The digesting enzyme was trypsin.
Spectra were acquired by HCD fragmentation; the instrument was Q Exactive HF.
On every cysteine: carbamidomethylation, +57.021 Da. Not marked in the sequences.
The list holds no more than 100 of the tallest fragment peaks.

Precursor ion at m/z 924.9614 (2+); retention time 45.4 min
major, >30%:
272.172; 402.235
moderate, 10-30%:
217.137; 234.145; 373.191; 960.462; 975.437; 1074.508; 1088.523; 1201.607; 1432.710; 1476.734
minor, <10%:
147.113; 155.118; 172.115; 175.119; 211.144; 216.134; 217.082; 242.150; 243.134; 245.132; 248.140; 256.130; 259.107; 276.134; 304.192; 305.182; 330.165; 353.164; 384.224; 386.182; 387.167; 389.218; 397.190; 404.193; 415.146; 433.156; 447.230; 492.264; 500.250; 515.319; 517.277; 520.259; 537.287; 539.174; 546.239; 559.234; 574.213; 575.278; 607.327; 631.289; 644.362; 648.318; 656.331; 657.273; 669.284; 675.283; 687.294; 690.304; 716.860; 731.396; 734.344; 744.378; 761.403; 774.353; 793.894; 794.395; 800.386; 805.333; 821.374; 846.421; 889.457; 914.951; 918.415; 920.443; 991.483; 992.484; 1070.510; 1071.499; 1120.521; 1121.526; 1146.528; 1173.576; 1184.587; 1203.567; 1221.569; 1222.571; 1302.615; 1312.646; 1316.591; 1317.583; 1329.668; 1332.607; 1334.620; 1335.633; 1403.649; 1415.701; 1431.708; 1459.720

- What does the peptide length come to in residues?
  16 amino acid residues.

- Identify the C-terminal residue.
  Lysine, written K.

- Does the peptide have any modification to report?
  No reportable modification.

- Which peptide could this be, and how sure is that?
  MLQFQIQNDSEIPASK - firm

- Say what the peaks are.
  147.113 y1; 234.145 y2; 305.182 y3; 402.235 y4; 515.319 y5; 644.362 y6; 731.396 y7; 846.421 y8; 960.462 y9; 1088.523 y10; 1201.607 y11; 1329.668 y12; 1476.734 y13; 245.132 b2; 373.191 b3; 520.259 b4; 648.318 b5; 761.403 b6; 889.457 b7; 216.134 y2-18; 384.224 y4-18; 1070.510 y10-18; 1071.499 y10-17; 1184.587 y11-17; 1312.646 y12-17; 656.331 y12-18^2+; 1459.720 y13-17; 793.894 y14-18^2+; 631.289 b5-17; 744.378 b6-17; 1316.591 b11-18; 1317.583 b11-17; 217.137 a2; 492.264 a4; 211.144 int. IP; 217.082 int. SE; 242.150 int. LQ; 243.134 int. EI; 248.140 int. QF-28; 256.130 int. PAS; 276.134 int. QF; 330.165 int. SEI; 389.218 int. LQF; 404.193 int. QFQ; 517.277 int. LQFQ; 794.395 y14-18^2+ M+1

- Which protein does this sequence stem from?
  Sll1961 protein (sll1961, P73804), residues 46 to 61.